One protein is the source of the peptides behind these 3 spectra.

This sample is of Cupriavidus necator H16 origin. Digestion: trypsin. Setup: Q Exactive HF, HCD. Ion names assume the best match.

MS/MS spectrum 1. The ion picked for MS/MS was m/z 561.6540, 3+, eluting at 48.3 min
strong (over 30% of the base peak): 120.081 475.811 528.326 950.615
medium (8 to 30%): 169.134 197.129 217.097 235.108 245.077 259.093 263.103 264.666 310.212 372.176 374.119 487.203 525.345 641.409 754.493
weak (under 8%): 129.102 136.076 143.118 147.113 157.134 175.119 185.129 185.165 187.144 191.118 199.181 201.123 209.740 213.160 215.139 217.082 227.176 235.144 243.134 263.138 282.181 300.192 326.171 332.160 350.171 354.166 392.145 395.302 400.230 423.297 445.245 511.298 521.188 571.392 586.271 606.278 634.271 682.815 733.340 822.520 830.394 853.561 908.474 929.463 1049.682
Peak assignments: 120.08 imm F; 129.10 y1-H2O; 147.11 y1; 169.13 int VP-CO; 185.17 int IV-CO; 197.13 int VP; 199.18 int LI-CO; 213.16 int IV; 215.14 int EI-CO; 217.08 int DE-CO; 227.18 int LI; 235.11 a2; 243.13 int EI; 245.08 int DE; 259.09 int EE; 263.10 b2; 264.67 y4^2; 310.21 int IVP; 354.17 int EEI-H2O; 372.18 int EEI; 374.12 int DEE; 392.15 b3; 423.30 int PVLI; 475.81 y8^2; 487.20 int DEEI; 511.30 y4-NH3; 521.19 b4; 525.35 y9^2; 528.33 y4; 606.28 a5; 634.27 b5; 641.41 y5; 733.34 b6; 754.49 y6; 830.39 b7; 853.56 y7; 929.46 b8; 950.62 y8; 1049.68 y9
Putative peptide: FDEEIVPVLIPQRK (prob. 99%)

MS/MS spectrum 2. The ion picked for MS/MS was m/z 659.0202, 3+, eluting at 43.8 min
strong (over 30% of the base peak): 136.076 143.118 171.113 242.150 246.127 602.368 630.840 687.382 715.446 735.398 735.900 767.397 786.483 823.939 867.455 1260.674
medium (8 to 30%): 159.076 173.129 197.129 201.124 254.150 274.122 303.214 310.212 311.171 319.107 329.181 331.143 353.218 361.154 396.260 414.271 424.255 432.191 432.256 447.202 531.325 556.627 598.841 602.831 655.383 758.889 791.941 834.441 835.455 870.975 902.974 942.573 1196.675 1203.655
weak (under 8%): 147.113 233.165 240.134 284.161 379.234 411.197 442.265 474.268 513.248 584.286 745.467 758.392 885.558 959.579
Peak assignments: 143.12 a2; 147.11 y1; 159.08 int AS; 171.11 b2; 173.13 int SL-CO; 201.12 int SL; 242.15 b3; 246.13 int LC[Carbamidomethyl]-CO; 274.12 int LC[Carbamidomethyl]; 303.21 y2; 311.17 b4-H2O; 319.11 int GGGM[Oxidation]; 329.18 b4; 331.14 int C[Carbamidomethyl]IG; 361.15 int SLC[Carbamidomethyl]; 414.27 a5; 424.26 b5-H2O; 432.19 int ASLC[Carbamidomethyl]; 432.26 y3; 442.27 b5; 531.33 y4; 584.29 b6-H2O; 598.84 y13-CH4SO^2; 630.84 y13^2; 655.38 y14-CH4SO^2; 687.38 y14^2; 715.45 y6; 735.40 y15-CH4SO^2; 735.90 y15-CH4SO^2 isotope; 758.39 y15-H2O^2; 758.89 y15-NH3^2; 767.40 y15^2; 786.48 y7; 791.94 y16-CH4SO^2; 823.94 y16^2; 835.46 y17-CH4SO^2; 867.46 y17^2; 870.98 y18-CH4SO^2; 885.56 y8; 902.97 y18^2; 942.57 y9; 1196.68 y13-CH4SO; 1203.66 y12; 1260.67 y13
Putative peptide: GLASLC[Carbamidomethyl]IGGGM[Oxidation]GVALAVERK (prob. 99%)

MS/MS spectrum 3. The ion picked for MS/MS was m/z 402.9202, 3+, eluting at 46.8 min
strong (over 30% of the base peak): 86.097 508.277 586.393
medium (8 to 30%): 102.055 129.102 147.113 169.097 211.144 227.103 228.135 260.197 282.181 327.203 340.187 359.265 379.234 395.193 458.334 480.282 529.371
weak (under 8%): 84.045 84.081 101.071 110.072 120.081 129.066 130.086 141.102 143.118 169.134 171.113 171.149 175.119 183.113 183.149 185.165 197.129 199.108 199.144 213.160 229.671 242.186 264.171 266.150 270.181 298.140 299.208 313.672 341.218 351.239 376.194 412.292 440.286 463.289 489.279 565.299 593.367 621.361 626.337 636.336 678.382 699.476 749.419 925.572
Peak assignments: 84.05 imm E-H2O; 84.08 imm K-NH3; 86.10 imm L/I; 101.07 int GA-CO; 102.06 imm E; 129.07 int GA; 129.10 y1-H2O; 130.09 y1-NH3; 141.10 int PA-CO; 143.12 int LG-CO; 147.11 y1; 169.10 int PA; 171.11 int LG; 171.15 int VV-CO; 183.15 a2; 185.17 int VI-CO; 199.11 int PE-CO; 199.14 int VV; 211.14 b2; 213.16 int VI; 227.10 int PE; 228.14 int GAV; 229.67 y4^2; 242.19 y2-H2O; 260.20 y2; 264.17 b3-H2O; 266.15 int PAP; 270.18 int AVV; 282.18 b3; 298.14 int APE; 327.20 int GAVV; 340.19 int PEL; 341.22 int LGAV; 351.24 a4; 359.27 y3; 379.23 b4; 395.19 int PAPE; 458.33 y4; 463.29 y9^2; 480.28 a5; 508.28 b5; 529.37 y5; 565.30 int PAPELG; 586.39 y6; 593.37 a6; 621.36 b6; 678.38 b7; 699.48 y7; 749.42 b8; 925.57 y9
Putative peptide: IPAPELGAVVIK (prob. 99%)

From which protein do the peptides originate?
Acetyl-CoA acetyltransferase (phaA, P14611).

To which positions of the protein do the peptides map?
IPAPELGAVVIK (24-35), FDEEIVPVLIPQRK (195-208), GLASLCIGGGMGVALAVERK (374-393).

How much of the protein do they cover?
46 of 393 residues covered (12%).